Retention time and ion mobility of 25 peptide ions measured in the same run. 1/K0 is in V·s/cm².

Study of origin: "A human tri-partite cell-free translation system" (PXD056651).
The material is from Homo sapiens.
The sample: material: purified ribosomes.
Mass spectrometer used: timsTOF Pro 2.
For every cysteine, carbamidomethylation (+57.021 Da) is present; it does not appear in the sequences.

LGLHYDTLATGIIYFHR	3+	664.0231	84.5	0.971
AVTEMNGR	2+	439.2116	12.5	0.762
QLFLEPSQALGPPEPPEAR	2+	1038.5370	86.0	1.189
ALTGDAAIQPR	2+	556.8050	35.3	0.910
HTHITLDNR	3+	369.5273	12.6	0.739
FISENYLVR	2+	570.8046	60.4	0.903
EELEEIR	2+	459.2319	30.8	0.831
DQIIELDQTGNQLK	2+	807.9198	65.2	1.038
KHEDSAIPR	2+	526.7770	9.1	0.829
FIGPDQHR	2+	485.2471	17.9	0.808
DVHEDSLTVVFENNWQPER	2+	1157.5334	85.8	1.238
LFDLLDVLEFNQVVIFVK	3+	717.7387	106.4	0.952
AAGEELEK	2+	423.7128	12.1	0.763
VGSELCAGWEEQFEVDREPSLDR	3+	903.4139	78.3	1.042
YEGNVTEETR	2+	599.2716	16.9	0.887
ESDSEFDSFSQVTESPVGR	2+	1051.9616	72.4	1.139
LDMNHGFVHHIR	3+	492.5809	31.2	0.783
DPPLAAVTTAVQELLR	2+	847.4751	105.8	1.161
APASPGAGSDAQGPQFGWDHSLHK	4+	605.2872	49.1	0.836
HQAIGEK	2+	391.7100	8.6	0.736
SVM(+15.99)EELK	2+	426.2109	18.2	0.740
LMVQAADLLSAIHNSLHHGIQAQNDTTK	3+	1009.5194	90.7	1.144
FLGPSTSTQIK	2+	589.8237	46.0	0.923
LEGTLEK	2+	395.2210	18.9	0.760
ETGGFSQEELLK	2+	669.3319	55.9	0.956